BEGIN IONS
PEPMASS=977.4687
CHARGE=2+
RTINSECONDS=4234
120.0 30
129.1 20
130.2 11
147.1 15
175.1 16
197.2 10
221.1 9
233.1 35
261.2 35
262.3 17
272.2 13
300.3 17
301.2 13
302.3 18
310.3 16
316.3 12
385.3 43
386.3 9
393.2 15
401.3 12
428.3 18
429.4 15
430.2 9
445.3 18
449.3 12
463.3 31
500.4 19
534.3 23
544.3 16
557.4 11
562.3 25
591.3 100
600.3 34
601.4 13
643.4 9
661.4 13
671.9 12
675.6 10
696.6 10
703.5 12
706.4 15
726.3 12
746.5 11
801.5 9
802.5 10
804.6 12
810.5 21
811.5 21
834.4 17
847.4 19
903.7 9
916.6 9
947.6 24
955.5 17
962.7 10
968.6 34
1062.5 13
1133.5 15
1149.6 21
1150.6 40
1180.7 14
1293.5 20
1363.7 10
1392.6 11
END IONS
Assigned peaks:
* 147.1 = y1 +K
* 393.2 = y3 +MD
* 591.3 = y5 +PT
* 706.4 = y6 +D
* 834.4 = y7 +K
* 947.6 = y8 +L
* 1062.5 = y9 +D
* 1133.5 = y10 +A
* 1293.5 = y11 +C[+57.0215]
* 1392.6 = y12 +V
* 746.5 = y13++ +V
* 847.4 = y15++ +SD
* 261.2 = b2 +FL
* 463.3 = b4 +SD
* 562.3 = b5 +V
* 661.4 = b6 +V
* 1363.7 = b12
* 129.1 = y1-H2O
* 445.3 = b4-H2O
* 544.3 = b5-H2O
* 643.4 = b6-H2O
* 233.1 = a2
* 534.3 = a5
* 968.6 = p-H2O++
Possible peptides:
* FLSDVVC[+57.0215]ADLKDPTMDK (0.99)
Precursor error: +0.3 ppm
Cleavages seen: 12 of 16
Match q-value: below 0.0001
Source protein: Uncharacterized protein (SPN3US_0032, G5DEC5)
Position in protein: 120-136
Measured neutral mass: 1952.923 Da

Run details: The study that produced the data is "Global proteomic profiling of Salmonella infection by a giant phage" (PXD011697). Sample organism: Salmonella phage SPN3US. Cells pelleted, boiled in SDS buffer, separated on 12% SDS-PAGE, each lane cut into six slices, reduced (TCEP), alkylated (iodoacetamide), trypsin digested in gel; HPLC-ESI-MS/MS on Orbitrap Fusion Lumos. Experimental condition: material: cells; medium: M9CA medium with glucose. enzyme=trypsin. Instrument for these spectra: Orbitrap Fusion Lumos. Expect fragment mass errors of up to 0.5 m/z.